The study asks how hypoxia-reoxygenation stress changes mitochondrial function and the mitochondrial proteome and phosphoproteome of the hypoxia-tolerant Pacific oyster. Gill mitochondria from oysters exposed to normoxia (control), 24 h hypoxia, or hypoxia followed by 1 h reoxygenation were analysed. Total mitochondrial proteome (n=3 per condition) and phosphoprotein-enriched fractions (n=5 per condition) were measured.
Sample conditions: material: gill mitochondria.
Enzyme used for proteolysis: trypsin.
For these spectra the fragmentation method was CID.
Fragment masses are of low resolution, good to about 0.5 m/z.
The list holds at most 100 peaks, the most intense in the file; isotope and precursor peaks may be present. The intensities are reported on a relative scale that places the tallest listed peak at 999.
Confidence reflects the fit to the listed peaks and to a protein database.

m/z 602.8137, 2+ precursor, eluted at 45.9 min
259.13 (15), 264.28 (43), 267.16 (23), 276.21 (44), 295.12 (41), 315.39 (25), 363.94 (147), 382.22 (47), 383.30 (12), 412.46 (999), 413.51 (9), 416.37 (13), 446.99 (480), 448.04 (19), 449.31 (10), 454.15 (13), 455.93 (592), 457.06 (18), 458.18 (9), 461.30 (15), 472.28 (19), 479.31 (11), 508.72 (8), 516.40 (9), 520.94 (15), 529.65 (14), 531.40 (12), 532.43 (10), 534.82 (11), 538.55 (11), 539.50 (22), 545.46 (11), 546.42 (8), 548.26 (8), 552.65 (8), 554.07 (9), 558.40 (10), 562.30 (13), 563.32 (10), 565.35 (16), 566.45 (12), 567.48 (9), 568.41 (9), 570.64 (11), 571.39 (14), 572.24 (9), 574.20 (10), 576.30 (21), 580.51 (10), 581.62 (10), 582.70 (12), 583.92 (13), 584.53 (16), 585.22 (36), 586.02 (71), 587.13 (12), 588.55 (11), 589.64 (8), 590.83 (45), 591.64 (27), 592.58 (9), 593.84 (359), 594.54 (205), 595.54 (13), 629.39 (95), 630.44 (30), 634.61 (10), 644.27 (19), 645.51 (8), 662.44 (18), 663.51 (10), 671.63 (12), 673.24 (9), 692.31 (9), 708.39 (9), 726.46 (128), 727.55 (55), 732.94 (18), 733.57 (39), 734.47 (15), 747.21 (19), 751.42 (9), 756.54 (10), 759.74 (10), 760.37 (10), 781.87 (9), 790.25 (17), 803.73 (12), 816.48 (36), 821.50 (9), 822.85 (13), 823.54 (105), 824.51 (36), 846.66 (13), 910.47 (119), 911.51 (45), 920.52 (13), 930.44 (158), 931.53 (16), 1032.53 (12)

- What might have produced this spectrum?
  FFSPPPPM(ox)IR
Assignment confidence: 98%
Runners-up: none

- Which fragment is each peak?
  412.46 y7^2 | 455.93 y8^2 | 446.99 y8-H2O^2 | 593.84 parent-H2O^2 | 363.94 y6^2 | 726.46 y6 | 910.47 y8 | 823.54 y7 | 629.39 y5 | 727.55 y6 13C | 382.22 b3 | 911.51 y8 13C | 295.12 b2 | 824.51 y7 13C | 630.44 y5 13C | 315.39 y5^2 | 267.16 a2 | 576.30 b5 | 383.30 b3 13C

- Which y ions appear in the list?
  y5, y6, y7 and y8.

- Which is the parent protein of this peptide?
  PID domain-containing protein (A0A8W8K5I0), residues 391 to 400 (shared; other genes: 2).

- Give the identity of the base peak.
  The ion y7^2 gives the peak at m/z 412.46; it corresponds to the last 7 residues (PPPPMIR), charge 2+.